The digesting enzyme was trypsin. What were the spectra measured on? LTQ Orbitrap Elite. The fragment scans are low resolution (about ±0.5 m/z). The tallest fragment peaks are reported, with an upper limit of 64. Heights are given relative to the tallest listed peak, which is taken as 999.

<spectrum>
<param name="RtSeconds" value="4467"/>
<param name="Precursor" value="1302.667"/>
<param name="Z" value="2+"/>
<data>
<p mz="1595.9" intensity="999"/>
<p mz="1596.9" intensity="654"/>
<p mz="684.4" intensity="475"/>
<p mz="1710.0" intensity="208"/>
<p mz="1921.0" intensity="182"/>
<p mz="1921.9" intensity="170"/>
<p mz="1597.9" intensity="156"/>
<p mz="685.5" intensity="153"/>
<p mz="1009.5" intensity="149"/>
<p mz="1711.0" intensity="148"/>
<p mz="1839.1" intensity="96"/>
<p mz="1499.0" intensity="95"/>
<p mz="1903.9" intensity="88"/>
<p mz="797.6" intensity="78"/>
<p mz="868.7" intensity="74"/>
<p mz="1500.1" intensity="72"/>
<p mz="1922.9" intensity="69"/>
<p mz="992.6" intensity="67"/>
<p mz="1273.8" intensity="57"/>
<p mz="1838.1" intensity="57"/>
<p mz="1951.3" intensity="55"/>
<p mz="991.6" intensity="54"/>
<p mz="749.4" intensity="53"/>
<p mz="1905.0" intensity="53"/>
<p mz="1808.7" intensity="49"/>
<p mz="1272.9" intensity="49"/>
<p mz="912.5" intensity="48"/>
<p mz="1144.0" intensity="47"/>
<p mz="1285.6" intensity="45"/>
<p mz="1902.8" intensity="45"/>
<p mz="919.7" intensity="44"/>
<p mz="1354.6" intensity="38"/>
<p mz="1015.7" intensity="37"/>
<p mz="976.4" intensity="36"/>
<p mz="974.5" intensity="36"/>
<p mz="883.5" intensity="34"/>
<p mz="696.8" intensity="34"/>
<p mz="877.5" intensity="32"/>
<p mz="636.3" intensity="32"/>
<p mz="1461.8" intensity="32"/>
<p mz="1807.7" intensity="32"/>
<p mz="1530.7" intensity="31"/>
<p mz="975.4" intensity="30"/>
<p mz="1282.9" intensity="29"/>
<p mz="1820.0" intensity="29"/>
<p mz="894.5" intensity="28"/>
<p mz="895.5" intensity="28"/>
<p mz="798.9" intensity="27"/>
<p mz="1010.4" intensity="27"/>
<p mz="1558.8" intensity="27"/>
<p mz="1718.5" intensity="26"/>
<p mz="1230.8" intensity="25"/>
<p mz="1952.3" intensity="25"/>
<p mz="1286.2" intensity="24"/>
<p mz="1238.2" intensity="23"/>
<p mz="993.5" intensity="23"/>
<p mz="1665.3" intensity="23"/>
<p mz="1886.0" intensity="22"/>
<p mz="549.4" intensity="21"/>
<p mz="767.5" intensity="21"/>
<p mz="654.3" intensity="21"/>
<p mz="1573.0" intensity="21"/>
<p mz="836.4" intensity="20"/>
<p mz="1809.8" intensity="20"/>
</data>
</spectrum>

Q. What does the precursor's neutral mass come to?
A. Mass (neutral) 2603.319 Da, computed as (m/z − 1.00728) × 2.

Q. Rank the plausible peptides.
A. SC[Carbamidomethyl]TFASLQNPPEEQFALPSVLLR (very likely)

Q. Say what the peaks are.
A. 549.4 -> b5-H2O, 636.3 -> b6-H2O, 654.3 -> b6, 684.4 -> y6, 685.5 -> y6 iso1, 749.4 -> b7-H2O, 767.5 -> b7, 797.6 -> y7, 868.7 -> y8, 877.5 -> b8-H2O, 895.5 -> b8, 919.7 -> y16 2+, 991.6 -> b9-H2O, 992.6 -> b9-NH3, 993.5 -> b9-NH3 iso1, 1009.5 -> b9, 1010.4 -> b9 iso1, 1015.7 -> y9, 1272.9 -> y11, 1461.8 -> b13, 1499.0 -> y13, 1500.1 -> y13 iso1, 1595.9 -> y14, 1596.9 -> y14 iso1, 1710.0 -> y15, 1711.0 -> y15 iso1, 1820.0 -> y16-H2O, 1838.1 -> y16, 1903.9 -> b17-NH3, 1905.0 -> b17-NH3 iso1, 1921.0 -> b17, 1921.9 -> b17 iso1

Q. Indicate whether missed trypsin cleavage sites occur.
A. There are none.

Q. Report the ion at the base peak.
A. That's y14 at m/z 1595.9, in other words the last 14 residues (PPEEQFALPSVLLR), charge 1+.